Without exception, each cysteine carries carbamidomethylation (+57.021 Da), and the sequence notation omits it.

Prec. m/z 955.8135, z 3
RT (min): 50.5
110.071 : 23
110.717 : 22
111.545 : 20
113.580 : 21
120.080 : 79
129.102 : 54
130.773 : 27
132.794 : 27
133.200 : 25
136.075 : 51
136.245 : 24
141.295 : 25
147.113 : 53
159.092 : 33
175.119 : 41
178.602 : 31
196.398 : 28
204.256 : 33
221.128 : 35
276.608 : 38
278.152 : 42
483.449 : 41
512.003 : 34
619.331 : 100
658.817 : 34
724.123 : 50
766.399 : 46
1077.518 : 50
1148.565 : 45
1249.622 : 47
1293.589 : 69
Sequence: FTDIRPGFVDTPLLSESSHFPMLMK (probable)
Elemental formula: C131H201N31O37S2
Calculated monoisotopic mass: 2864.4241 Da
Mass error: -1.9 ppm
Matched intensity: 52%
Bonds covered: 8 of 24
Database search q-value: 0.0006
Annotation: {"110.071": "Imm-H", "120.080": "Imm-F", "129.102": "y1-H2O", "147.113": "y1", "221.128": "a2", "278.152": "y2", "619.331": "y5", "766.399": "y6", "1077.518": "y9", "1148.565": "b10", "1249.622": "b11", "1293.589": "y11"}

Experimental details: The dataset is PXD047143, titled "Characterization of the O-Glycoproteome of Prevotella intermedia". The sample was prepared from Prevotella intermedia ATCC 25611 = DSM 20706. Peptides were produced with trypsin as the protease. The data come from Orbitrap Fusion Lumos.